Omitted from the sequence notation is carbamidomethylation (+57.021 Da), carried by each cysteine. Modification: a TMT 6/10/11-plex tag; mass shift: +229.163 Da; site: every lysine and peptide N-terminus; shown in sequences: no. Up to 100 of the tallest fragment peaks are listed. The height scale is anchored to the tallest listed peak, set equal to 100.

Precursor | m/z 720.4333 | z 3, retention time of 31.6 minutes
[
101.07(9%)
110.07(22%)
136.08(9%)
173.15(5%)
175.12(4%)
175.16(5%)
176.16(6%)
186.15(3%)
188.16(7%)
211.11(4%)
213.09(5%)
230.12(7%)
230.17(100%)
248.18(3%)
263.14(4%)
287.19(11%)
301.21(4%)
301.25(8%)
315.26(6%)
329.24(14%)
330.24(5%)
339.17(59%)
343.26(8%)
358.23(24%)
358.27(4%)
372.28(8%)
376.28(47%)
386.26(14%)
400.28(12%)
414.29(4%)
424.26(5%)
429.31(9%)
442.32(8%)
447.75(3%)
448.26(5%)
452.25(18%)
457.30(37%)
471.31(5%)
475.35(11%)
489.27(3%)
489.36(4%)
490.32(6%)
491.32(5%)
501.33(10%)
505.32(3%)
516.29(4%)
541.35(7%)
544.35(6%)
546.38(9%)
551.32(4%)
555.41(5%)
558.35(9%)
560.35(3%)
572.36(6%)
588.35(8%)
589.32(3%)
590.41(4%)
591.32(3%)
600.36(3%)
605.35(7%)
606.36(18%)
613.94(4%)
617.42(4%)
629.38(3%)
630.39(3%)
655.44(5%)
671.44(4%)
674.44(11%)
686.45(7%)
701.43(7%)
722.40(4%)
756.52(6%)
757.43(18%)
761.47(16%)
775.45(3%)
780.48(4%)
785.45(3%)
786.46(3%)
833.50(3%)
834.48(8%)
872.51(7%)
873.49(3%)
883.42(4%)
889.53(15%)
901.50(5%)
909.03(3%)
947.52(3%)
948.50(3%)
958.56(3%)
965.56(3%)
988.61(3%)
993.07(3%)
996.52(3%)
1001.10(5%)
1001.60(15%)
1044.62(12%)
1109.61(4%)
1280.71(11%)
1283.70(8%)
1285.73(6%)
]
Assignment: LQETGKPLDETLK [99%]
PTMs: only the fixed ones | Formula: C88[13C]12H170N19[15N]3O29 | Mass error: -1.7 ppm | Intensity explained: 28% | From protein: Annexin A1 (ANXA1, P04083) | Location: 85-97 | Measured neutral mass: 2158.278 Da
Assigned peaks:
* 101.07 = Imm-Q
* 230.17 = intact tag
* 287.19 = y3-NH3++
* 315.26 = a1+
* 343.26 = b1+
* 358.27 = y1-H2O+
* 376.28 = y1+
* 471.31 = b2+
* 489.36 = y2+
* 558.35 = b6++
* 572.36 = a3+
* 590.41 = y3+
* 600.36 = b3+
* 701.43 = y8++
* 780.48 = y10++
* 785.45 = b10++
* 834.48 = y5+
* 909.03 = y12++
* 1044.62 = y7+

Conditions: The biological material was derived from Homo sapiens. Sample conditions: run type: fraction series; material: synovial tissue; mixed groups: rheumatoid arthritis pools and osteoarthritis pools; extract: high pH reversed-phase peptide fraction. Peptides were produced with trypsin as the protease. Spectra were acquired by HCD fragmentation; the instrument was Q Exactive.